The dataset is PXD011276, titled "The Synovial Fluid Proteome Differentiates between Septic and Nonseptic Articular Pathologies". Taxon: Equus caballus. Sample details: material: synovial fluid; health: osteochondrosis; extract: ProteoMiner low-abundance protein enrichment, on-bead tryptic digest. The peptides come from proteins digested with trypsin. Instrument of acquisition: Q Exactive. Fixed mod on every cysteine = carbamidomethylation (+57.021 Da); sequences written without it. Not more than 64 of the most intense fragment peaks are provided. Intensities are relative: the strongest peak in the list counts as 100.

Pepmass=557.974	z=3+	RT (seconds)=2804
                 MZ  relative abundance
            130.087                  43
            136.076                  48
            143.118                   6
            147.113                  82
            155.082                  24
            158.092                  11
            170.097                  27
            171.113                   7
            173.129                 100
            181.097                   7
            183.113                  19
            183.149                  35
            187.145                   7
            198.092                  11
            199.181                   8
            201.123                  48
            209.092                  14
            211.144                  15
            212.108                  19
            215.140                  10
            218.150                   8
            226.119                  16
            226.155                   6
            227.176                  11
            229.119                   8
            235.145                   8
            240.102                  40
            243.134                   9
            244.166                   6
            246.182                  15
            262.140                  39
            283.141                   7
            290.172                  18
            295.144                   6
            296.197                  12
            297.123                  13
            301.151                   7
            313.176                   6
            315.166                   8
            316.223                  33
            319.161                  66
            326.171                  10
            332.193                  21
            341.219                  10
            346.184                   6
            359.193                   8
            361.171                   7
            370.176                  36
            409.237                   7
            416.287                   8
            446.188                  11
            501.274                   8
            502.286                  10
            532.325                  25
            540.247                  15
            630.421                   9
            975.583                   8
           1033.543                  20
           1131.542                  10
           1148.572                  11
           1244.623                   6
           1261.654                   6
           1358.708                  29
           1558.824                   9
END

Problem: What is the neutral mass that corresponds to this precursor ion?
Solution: Computed: 1670.900 Da. Method: (m/z − 1.00728) × 3.

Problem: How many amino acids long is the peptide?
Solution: The peptide has 14 residues.

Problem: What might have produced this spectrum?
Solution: ISLPLDSEERPFLR
Assignment confidence: 99%

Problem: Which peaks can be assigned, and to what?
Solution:
- a2, 173.129
- b2, 201.123
- y11, 1358.708
- y4, 532.325
- y8, 1033.543
- b2-H2O, 183.113
- b3-H2O, 296.197
- y9, 1148.572
- y1-NH3, 158.092
- y9-NH3, 1131.542
- internal PLD, 326.171
- y13, 1558.824
- y6++, 409.237
- y10-NH3, 1244.623
- y10, 1261.654

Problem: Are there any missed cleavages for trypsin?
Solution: No.